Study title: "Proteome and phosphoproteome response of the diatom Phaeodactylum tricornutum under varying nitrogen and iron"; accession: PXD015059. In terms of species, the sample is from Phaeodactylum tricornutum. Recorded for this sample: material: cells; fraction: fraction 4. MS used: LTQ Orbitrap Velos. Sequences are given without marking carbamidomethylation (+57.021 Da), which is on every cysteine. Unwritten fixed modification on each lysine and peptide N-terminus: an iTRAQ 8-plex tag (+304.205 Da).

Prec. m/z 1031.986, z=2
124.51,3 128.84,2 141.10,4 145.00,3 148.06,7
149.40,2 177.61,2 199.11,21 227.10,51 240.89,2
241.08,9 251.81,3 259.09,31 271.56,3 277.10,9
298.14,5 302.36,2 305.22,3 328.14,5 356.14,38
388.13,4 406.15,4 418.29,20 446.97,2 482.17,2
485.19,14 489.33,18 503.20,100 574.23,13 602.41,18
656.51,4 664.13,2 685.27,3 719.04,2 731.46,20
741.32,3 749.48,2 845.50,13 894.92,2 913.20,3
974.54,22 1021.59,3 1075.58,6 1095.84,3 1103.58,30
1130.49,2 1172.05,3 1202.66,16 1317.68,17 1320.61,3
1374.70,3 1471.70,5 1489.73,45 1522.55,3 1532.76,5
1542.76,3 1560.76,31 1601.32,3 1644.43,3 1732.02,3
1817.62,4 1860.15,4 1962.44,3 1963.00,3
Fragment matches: 148.06: y1 | 277.10: y2 | 406.15: y3 | 503.20: y4 | 574.23: y5 | 418.29: b1 | 489.33: b2 | 602.41: b3 | 731.46: b4 | 845.50: b5 | 974.54: b6 | 1103.58: b7 | 1202.66: b8 | 1317.68: b9 | 1374.70: b10 | 1489.73: b11 | 1560.76: b12 | 259.09: y2-H2O | 388.13: y3-H2O | 485.19: y4-H2O | 1471.70: b11-H2O | 1542.76: b12-H2O | 1075.58: a7 | 1532.76: a12 | 199.11: PE-CO internal | 227.10: PE internal | 298.14: APE internal | 356.14: PEE internal | 305.22: intact tag
Candidate peptides: {"LALENEEVDGDAPEEE": "99%"}
Mods: only the fixed ones
Molecular formula: C79[13C]7H135N20[15N]O37
Calculated monoisotopic mass: 2061.9533 Da
Measured neutral mass: 2061.957 Da